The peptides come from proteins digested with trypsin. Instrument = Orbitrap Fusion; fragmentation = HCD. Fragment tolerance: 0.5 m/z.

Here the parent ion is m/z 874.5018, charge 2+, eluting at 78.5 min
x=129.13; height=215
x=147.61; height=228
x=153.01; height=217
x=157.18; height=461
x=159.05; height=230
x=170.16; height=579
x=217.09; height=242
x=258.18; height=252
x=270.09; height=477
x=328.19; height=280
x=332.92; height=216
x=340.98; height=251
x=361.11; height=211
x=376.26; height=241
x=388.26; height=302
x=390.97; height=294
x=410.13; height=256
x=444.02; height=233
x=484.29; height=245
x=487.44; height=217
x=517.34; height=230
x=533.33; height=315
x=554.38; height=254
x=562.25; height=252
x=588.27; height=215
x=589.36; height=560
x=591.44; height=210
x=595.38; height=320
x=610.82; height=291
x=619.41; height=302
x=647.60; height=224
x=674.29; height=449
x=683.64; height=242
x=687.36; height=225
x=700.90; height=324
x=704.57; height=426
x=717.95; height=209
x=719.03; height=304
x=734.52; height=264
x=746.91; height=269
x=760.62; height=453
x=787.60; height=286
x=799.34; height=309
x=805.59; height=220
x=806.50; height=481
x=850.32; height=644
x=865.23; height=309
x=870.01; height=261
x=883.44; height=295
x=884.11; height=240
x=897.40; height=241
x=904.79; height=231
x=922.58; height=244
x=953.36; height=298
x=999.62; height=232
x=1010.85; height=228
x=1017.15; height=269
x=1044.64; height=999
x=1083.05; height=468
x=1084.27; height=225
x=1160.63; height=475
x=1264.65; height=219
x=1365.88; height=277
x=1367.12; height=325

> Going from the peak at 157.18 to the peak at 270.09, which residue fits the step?
Gap 112.91: leucine or isoleucine (L/I), residue mass 113.08.

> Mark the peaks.
517.34 y5
588.27 y6 +A
760.62 y8 +AT
1044.64 y11 +GNI
1264.65 y13 +GY
1365.88 y14 +T
683.64 y14++
157.18 b2 +GV
270.09 b3 +I
484.29 b5 +LT
704.57 b7 +GY
1160.63 b12
129.13 a2 or y1-H2O
865.23 parent-H2O++

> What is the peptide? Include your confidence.
GVILTGYGNIATAVTAVK [0.99]